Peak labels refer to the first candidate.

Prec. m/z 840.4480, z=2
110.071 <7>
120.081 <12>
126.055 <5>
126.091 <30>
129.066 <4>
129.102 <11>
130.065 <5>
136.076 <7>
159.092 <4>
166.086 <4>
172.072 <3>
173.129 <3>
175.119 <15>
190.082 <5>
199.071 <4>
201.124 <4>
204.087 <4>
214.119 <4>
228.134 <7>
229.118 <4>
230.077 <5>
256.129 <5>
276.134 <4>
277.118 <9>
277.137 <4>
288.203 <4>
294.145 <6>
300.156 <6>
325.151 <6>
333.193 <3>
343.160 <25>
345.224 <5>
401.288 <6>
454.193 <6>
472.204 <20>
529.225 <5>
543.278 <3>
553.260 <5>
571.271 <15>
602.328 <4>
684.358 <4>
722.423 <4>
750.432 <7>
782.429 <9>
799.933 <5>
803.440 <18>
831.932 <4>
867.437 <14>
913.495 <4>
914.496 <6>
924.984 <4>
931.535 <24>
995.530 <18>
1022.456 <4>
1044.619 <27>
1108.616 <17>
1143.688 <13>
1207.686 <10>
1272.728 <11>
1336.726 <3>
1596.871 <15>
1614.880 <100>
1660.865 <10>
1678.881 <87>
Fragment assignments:
m/z 995.530: y8
m/z 1108.616: y9
m/z 1207.686: y10
m/z 1336.726: y11
m/z 229.118: b2
m/z 343.160: b3
m/z 472.204: b4
m/z 571.271: b5
m/z 684.358: b6
m/z 129.102: y1-H2O
m/z 325.151: b3-H2O
m/z 454.193: b4-H2O
m/z 553.260: b5-H2O
m/z 201.124: a2
m/z 543.278: a5
m/z 1678.881: p
m/z 120.081: imm(F)
Possible identities:
1. IDNEVLM[Oxidation]AAFQRKK as its M+1 isotope, probability 0.60
2. none of these, probability 0.40
Precursor neutral mass: 1678.881 Da (M+1 peak)

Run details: Organism: Homo sapiens. The sample: strain: HEK293T; material: cell lysate pulldown; extract: neutravidin affinity pulldown. The protease here was trypsin. MS instrument: Orbitrap Exploris 480. Fragments with a clear isotope pattern were recalculated as singly charged ions.